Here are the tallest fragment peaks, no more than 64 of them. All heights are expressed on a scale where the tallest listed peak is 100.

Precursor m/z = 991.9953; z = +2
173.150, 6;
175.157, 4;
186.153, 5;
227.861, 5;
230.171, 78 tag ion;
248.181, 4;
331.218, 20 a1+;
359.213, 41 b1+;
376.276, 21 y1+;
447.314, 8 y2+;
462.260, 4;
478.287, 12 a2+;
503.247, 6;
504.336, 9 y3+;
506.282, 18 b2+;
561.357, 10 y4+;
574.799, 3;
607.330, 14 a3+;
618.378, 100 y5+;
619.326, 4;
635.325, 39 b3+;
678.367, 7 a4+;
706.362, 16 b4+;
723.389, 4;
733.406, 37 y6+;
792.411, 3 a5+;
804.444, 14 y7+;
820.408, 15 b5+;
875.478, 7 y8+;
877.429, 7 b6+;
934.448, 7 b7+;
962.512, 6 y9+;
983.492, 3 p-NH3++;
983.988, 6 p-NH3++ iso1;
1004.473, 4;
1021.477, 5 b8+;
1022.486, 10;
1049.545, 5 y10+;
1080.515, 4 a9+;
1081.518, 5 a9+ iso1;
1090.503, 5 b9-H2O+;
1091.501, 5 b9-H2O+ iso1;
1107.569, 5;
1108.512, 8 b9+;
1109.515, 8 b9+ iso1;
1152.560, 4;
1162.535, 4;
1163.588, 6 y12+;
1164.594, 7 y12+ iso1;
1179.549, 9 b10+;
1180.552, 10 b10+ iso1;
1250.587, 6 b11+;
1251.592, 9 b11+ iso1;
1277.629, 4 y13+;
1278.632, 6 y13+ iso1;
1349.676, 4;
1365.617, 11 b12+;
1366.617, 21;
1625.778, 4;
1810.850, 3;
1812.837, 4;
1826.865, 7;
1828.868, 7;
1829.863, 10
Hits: {"(+229.16)-EFEANGGSSAAN(+0.98)GGGAK(+229.16)": "99%"}
Calculated mass: 1981.9747 Da
Error: +0.7 ppm
Intensity explained: 82%
Bond coverage: 16 of 16
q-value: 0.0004
Protein: High mobility group protein D (HmgD, Q05783)
Position in protein: 69-85
Measured neutral mass: 1981.976 Da

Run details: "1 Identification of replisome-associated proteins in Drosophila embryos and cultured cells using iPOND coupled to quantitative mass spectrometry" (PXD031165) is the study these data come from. The sample is from Drosophila melanogaster. Conditions of this sample: extract: iPOND streptavidin pull-down of EdU-labelled nascent chromatin; multiplexed conditions: EdU pulse and thymidine chase replicates. Proteins were subjected to digestion with trypsin. Peptide fragmentation: HCD.